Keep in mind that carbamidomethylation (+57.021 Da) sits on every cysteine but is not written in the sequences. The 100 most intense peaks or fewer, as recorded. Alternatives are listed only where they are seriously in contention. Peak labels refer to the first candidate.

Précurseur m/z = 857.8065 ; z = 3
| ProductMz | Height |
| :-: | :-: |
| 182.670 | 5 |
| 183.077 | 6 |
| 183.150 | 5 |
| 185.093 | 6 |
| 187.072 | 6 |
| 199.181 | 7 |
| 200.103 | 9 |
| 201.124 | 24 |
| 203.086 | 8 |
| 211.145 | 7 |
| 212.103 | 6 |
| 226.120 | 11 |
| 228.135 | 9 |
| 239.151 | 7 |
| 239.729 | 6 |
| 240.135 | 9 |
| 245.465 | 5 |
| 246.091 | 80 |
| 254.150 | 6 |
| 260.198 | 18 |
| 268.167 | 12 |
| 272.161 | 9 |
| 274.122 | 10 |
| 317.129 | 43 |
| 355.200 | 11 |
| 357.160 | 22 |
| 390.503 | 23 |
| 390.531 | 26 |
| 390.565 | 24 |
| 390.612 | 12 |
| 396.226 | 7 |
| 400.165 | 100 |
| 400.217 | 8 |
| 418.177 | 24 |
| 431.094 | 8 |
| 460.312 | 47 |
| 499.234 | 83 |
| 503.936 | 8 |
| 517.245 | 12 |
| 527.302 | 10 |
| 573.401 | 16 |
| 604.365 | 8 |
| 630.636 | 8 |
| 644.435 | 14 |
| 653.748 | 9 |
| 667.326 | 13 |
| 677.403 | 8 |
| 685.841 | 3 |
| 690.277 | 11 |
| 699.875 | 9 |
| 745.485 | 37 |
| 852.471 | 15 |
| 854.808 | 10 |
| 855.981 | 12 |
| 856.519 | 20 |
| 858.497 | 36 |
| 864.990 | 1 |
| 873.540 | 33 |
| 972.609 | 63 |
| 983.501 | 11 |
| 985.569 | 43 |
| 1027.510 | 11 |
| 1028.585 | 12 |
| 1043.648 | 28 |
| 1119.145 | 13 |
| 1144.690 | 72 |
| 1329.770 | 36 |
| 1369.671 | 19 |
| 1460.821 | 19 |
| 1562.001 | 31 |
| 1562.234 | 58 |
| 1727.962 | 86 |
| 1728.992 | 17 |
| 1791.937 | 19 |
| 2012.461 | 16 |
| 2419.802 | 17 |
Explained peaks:
internal AQ	200.103
internal TV	201.124
internal VQ	228.135
b2	246.091
internal ATV-H2O	254.150
y2	260.198
internal PGL	268.167
internal ATV	272.161
b3	317.129
b4-H2O	400.165
internal TVAQ	400.217
b4	418.177
y4	460.312
b5-H2O	499.234
b5	517.245
y5	573.401
y6	644.435
y7	745.485
y17-NH3++	855.981
y8	873.540
y9	972.609
y10	1043.648
y22-H2O++	1119.145
y11	1144.690
y13	1329.770
y14	1460.821
y17	1727.962
Sequence: [Carbamyl]-MAATVAQKPGLMGQTAVQTAISILK (prob. 0.90)
Precursor mass error: +2.0 ppm | Observed mass: 2570.398 Da | Residues the ladder does not order: M1-A2, A6-K8, P9-L11, G13-Q14, S22-I23, L24-K25

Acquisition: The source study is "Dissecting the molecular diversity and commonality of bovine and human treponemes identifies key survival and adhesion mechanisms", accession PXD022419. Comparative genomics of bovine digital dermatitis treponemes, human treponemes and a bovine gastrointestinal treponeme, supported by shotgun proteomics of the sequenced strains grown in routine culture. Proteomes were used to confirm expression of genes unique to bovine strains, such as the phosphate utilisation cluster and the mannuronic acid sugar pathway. Sample conditions: organism: Treponema phagedenis; material: cell pellet. Enzyme used for proteolysis: trypsin. The mass spectrometer was Q Exactive.